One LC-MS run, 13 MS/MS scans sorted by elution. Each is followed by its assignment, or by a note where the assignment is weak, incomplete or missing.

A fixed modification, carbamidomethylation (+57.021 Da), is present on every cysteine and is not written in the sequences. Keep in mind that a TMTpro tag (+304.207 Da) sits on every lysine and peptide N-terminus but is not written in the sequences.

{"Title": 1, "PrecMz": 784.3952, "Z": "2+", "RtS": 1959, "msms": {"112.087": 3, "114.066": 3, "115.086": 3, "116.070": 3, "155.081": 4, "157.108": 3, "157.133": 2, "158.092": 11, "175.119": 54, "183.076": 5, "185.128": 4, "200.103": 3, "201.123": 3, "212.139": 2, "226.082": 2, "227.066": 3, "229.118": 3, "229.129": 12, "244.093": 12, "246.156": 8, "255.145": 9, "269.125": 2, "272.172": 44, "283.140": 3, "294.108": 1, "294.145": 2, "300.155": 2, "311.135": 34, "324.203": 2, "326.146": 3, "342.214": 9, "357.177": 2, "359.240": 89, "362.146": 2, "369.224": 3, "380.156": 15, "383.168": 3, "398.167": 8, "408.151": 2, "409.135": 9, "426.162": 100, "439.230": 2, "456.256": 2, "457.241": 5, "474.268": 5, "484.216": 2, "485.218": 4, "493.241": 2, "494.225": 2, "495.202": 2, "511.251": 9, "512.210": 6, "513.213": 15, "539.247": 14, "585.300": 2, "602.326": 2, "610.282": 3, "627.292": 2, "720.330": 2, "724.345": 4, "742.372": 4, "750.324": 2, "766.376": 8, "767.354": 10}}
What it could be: unassigned

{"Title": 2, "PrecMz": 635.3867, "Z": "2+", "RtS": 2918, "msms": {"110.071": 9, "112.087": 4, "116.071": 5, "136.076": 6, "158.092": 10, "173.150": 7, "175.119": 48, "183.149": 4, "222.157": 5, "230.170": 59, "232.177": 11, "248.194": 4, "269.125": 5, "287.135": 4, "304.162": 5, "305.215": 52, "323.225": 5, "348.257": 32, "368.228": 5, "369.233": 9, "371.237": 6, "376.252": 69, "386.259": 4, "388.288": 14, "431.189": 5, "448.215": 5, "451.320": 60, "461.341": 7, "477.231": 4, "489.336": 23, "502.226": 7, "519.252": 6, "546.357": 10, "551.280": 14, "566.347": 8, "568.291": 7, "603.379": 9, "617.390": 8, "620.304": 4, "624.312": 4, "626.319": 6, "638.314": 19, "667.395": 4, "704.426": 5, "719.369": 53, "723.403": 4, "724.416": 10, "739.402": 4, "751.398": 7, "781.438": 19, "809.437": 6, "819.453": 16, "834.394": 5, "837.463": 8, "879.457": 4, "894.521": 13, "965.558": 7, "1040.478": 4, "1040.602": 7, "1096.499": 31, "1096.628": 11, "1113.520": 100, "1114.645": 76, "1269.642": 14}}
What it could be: {"ALGGTDK": "firm"}
PTMs: only the fixed ones | Elemental formula: C43[13C]14H98N10[15N]4O17 | Calculated mass: 1268.7585 Da
Annotation: tag ion 305.215; a1 348.257; b1 376.252; y1 451.320; a2 461.341; b2 489.336; b3 546.357; y2 566.347; b4 603.379; y3 667.395; b5 704.426; y4 724.416; y5 781.438; b6 819.453; y6 894.521

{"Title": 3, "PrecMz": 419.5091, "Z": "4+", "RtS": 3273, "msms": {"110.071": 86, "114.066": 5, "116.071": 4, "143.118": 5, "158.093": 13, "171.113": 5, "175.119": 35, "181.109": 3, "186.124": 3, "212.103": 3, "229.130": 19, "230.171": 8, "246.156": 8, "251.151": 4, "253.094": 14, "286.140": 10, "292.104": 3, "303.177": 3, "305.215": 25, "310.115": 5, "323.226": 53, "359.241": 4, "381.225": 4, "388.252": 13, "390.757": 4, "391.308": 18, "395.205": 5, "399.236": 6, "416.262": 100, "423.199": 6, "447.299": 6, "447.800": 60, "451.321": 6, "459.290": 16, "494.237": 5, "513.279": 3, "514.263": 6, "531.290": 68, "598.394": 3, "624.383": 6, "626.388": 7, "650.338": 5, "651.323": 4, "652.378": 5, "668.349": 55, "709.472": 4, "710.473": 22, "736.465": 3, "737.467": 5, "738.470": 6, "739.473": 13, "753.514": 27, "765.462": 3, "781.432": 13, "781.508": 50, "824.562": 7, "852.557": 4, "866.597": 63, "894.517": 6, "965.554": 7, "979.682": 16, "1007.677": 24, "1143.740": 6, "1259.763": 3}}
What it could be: no peptide assigned

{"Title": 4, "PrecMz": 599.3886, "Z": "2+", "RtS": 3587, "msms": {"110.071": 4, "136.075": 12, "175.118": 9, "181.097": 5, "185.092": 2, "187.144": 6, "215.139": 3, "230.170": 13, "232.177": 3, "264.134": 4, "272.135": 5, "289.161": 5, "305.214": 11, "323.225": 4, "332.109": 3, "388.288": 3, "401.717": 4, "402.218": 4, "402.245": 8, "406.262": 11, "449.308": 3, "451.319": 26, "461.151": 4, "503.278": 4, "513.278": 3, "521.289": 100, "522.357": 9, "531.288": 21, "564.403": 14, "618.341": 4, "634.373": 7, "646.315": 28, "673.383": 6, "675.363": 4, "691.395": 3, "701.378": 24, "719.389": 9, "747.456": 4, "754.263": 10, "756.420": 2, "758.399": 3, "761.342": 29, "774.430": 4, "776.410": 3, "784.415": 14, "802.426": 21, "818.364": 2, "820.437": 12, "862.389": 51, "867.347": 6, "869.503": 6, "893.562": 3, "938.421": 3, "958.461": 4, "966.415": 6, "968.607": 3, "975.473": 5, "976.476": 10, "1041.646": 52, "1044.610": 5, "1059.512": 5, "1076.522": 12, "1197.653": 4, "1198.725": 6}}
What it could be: unassigned

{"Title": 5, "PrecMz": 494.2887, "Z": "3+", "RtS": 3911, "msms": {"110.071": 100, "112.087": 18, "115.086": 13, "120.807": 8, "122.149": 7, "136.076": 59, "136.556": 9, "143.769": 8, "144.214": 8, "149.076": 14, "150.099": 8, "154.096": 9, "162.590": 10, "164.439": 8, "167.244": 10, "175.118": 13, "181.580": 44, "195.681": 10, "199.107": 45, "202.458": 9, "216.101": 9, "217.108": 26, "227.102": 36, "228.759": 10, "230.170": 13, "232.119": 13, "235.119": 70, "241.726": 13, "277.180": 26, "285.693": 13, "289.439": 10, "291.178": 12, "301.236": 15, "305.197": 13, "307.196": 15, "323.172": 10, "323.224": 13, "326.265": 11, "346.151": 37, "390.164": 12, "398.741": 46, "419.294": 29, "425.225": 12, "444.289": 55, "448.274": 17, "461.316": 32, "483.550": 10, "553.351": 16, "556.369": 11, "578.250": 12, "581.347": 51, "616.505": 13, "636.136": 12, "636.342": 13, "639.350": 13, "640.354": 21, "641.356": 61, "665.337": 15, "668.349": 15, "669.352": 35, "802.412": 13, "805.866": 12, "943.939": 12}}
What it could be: unassigned

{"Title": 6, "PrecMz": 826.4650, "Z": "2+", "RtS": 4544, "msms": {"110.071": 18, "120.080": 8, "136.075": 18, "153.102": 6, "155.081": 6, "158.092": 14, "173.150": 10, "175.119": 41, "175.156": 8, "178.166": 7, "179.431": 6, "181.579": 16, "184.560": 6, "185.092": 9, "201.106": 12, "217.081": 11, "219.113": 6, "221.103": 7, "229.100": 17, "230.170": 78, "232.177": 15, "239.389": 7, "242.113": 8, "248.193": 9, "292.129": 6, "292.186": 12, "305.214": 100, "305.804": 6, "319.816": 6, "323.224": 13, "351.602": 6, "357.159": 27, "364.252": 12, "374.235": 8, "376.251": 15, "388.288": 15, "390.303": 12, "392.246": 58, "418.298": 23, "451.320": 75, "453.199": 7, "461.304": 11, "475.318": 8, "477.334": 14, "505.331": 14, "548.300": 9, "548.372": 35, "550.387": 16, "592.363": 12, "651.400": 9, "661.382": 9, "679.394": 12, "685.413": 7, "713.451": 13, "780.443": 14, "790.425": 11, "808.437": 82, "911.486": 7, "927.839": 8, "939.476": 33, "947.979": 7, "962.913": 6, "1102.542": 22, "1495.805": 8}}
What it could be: {"SLSSEMYVK": "firm"}
PTMs: only the fixed ones | Elemental formula: C61[13C]14H124N12[15N]4O22S | Calculated mass: 1650.9148 Da
Annotation: imm. Y 136.075; tag ion 305.214; a1 364.252; b1 392.246; y1 451.320; a2 477.334; b2 505.331; y2 550.387; b3 592.363; a4 651.400; b4-H2O 661.382; b4 679.394; y3 713.451; a5 780.443; b5-H2O 790.425; b5 808.437; a6 911.486; b6 939.476; b7 1102.542

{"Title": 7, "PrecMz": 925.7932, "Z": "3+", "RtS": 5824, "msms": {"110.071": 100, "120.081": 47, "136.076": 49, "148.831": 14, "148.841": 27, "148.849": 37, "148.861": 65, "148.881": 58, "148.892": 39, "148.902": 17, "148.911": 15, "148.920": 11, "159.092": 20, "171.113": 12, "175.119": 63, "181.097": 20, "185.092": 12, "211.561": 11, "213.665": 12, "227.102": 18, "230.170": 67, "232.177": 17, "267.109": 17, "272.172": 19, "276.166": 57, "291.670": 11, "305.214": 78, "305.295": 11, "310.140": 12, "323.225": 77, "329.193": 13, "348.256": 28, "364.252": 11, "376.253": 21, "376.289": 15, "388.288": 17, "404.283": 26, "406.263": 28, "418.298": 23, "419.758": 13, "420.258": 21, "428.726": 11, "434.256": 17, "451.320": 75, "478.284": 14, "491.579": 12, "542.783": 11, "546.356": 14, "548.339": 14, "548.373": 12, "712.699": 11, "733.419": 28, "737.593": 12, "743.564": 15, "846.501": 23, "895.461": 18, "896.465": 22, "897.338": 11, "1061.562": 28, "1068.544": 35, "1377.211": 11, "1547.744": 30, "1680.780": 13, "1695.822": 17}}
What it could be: no reliable match

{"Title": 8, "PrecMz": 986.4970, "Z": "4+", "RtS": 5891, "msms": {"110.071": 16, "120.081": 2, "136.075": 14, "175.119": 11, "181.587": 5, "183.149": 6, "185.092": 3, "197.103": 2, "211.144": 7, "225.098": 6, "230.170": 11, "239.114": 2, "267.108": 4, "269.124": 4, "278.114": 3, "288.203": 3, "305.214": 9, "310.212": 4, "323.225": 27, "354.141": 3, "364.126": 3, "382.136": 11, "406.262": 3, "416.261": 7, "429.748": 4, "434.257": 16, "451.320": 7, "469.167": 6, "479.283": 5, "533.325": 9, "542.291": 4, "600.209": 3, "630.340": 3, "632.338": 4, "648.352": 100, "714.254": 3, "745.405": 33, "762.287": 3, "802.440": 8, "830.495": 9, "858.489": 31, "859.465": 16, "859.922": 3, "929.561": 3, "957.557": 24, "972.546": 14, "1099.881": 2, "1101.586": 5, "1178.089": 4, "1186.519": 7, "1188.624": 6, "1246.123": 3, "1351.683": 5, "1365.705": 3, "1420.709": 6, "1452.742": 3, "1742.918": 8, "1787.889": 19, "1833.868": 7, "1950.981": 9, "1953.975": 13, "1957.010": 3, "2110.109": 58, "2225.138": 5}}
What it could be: none found

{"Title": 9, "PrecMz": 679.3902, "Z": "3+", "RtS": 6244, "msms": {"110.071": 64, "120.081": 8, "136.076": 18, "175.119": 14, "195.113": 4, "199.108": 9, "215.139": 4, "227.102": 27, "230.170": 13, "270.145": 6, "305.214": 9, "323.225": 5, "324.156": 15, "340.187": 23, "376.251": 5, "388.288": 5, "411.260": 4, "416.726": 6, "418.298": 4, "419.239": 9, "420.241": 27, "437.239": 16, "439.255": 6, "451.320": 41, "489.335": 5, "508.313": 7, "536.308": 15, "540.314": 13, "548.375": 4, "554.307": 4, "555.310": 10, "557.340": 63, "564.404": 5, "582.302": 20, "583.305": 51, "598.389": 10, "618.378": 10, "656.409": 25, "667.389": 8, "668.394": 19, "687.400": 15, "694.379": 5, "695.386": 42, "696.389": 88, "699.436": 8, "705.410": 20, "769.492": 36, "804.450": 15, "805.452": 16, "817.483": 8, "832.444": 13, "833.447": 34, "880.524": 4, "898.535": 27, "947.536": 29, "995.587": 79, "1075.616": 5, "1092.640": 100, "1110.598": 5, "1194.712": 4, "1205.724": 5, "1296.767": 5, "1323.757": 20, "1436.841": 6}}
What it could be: {"ALESIEYVQTFK": "firm"}
PTMs: only the fixed ones | Elemental formula: C82[13C]14H152N16[15N]4O27 | Calculated mass: 2035.1487 Da
Annotation: imm. F 120.081; imm. Y 136.076; tag ion 305.214; b1 376.251; y1 451.320; b2 489.335; y6-H2O++ 536.308; y11+++ 554.307; y2 598.389; b3 618.378; b4-H2O 687.400; y3 699.436; b4 705.410; b6 947.536; b7 1110.598
Likely co-fragmented peptide: DYLHLPPEIVPATLR/3 at m/z 680.06, with y1 175.119; y5 557.340; b2 583.305; y6 656.409; b3 696.389; y7 769.492; b4 833.447; y8 898.535; y9 995.587; y10 1092.640; y11 1205.724

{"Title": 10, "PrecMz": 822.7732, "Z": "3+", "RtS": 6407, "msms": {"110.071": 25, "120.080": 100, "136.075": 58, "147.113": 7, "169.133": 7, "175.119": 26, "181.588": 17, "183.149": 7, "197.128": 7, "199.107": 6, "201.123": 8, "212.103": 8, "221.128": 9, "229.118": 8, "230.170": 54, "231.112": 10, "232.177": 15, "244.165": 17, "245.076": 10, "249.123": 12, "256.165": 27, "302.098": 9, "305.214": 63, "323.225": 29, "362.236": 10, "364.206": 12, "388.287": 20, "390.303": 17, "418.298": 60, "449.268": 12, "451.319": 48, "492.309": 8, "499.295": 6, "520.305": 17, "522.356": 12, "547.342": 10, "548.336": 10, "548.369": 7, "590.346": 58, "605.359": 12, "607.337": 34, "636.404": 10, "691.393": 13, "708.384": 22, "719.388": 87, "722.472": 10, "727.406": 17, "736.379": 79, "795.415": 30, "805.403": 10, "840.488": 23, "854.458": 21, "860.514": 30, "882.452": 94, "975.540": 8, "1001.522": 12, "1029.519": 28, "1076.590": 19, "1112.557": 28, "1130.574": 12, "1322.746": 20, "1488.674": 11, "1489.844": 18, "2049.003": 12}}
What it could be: unidentified

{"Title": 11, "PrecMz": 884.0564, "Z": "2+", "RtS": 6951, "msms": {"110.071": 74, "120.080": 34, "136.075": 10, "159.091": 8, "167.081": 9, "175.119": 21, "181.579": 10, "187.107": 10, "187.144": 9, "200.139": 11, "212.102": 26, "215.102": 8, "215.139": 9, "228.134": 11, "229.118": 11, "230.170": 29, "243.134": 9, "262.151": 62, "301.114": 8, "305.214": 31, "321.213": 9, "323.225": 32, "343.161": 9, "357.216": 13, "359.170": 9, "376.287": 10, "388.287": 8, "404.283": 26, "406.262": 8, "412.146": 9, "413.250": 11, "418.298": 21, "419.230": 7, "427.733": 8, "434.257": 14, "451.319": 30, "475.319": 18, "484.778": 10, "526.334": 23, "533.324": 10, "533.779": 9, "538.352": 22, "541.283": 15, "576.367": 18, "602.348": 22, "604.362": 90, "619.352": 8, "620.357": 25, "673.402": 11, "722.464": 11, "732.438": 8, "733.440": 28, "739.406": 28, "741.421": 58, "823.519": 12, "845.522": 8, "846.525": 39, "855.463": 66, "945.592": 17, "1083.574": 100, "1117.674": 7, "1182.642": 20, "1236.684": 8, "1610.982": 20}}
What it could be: no confident match

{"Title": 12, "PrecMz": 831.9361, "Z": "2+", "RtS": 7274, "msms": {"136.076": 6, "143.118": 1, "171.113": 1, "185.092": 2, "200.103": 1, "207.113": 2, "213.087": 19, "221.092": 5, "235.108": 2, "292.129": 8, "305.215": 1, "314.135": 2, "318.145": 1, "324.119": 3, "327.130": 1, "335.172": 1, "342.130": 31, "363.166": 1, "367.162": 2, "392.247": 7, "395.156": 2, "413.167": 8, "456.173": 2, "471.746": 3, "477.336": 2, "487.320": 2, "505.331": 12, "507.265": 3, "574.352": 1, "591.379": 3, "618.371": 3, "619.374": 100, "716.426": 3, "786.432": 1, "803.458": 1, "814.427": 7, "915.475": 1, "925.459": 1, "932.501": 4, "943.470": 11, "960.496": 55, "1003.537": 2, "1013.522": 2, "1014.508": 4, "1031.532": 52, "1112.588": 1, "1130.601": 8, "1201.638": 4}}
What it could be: no peptide assigned

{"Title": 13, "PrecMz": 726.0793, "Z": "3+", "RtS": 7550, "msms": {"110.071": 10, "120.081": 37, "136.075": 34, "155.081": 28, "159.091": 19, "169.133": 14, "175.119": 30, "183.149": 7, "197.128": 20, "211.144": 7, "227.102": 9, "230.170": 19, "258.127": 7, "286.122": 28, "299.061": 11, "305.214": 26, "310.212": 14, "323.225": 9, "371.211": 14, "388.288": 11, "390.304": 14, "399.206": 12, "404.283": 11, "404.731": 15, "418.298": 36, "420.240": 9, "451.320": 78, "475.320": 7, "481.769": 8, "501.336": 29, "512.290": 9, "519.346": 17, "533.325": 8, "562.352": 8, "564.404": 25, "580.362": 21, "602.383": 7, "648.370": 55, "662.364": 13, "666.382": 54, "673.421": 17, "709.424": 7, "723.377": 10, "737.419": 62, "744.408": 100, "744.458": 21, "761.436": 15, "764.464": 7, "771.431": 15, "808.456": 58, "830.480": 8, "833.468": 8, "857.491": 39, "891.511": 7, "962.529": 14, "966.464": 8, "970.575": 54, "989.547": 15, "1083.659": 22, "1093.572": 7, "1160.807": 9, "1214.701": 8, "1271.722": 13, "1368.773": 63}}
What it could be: {"ITM(ox)AAPGMILLPVIMER": "firm"}
PTMs: oxidation on M3 | Elemental formula: C91[13C]7H171N21[15N]2O25S3 | Calculated mass: 2175.2154 Da
Annotation: int. PG 155.081; int. PV-CO 169.133; y1 175.119; int. LP-CO 183.149; int. PV 197.128; int. LP 211.144; int. PGM 286.122; tag ion 305.214; int. LPV 310.212; a1 390.304; int. PGMI 399.206; b1 418.298; y7-H2O++ 420.240; b2-H2O 501.336; int. PGMIL 512.290; b2 519.346; y9-H2O++ 533.325; b3-CH4SO 602.383; b3-H2O 648.370; b3 666.382; b4-CH4SO 673.421; a4 709.424; b4 737.419; y6 744.408; b5-CH4SO 744.458; b5 808.456; y7 857.491; b7 962.529; y8 970.575; y9 1083.659; b8 1093.572; y10 1214.701; y11 1271.722; y12 1368.773

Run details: Origin (species): Mus musculus. Experimental condition: material: chondrocytes; extract: total protein (unenriched); fraction: 08. The peptides result from digestion with trypsin. Recorded on Orbitrap Fusion Lumos.